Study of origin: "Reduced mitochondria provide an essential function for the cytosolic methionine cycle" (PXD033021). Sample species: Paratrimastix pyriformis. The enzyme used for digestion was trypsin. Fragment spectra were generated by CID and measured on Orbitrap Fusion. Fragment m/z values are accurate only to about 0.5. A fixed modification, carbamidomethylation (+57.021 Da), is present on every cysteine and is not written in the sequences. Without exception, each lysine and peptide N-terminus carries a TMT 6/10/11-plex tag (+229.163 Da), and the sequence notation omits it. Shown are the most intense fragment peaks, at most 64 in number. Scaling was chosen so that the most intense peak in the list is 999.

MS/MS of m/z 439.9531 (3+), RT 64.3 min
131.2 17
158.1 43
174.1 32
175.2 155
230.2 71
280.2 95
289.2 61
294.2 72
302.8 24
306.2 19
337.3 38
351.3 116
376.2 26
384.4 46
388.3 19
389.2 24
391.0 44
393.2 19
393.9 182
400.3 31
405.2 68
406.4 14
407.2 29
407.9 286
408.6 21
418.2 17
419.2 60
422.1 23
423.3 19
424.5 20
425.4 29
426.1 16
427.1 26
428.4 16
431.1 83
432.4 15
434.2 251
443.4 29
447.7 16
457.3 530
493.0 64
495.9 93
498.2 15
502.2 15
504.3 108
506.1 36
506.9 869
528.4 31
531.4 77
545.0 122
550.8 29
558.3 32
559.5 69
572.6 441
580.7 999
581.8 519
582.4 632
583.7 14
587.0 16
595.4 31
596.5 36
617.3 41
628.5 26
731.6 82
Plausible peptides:
1. KNLVVMR, probability 99%
Elemental formula: C53[13C]8H110N14[15N]2O13S; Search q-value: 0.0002; Protein: Nucleolar protein 56 (PAPYR_10545, A0ABQ8UBD6); Order not shown by the fragments: none
Fragment matches:
131.2 17 n/a
158.1 43 y1-NH3
174.1 32 n/a
175.2 155 y1
230.2 71 n/a
280.2 95 n/a
289.2 61 n/a
294.2 72 n/a
302.8 24 n/a
306.2 19 n/a
337.3 38 n/a
351.3 116 b2²⁺
376.2 26 n/a
384.4 46 n/a
388.3 19 n/a
389.2 24 n/a
391.0 44 n/a
393.2 19 n/a
393.9 182 n/a
400.3 31 n/a
405.2 68 y3
406.4 14 n/a
407.2 29 n/a
407.9 286 b3²⁺
408.6 21 n/a
418.2 17 n/a
419.2 60 n/a
422.1 23 n/a
423.3 19 n/a
424.5 20 n/a
425.4 29 n/a
426.1 16 n/a
427.1 26 n/a
428.4 16 n/a
431.1 83 n/a
432.4 15 n/a
434.2 251 prec-H2O³⁺
443.4 29 n/a
447.7 16 n/a
457.3 530 b4²⁺
493.0 64 n/a
495.9 93 n/a
498.2 15 n/a
502.2 15 n/a
504.3 108 y4
506.1 36 n/a
506.9 869 b5²⁺
528.4 31 n/a
531.4 77 n/a
545.0 122 n/a
550.8 29 n/a
558.3 32 n/a
559.5 69 a1
572.6 441 b6²⁺
580.7 999 n/a
581.8 519 n/a
582.4 632 n/a
583.7 14 n/a
587.0 16 n/a
595.4 31 n/a
596.5 36 n/a
617.3 41 y5
628.5 26 n/a
731.6 82 y6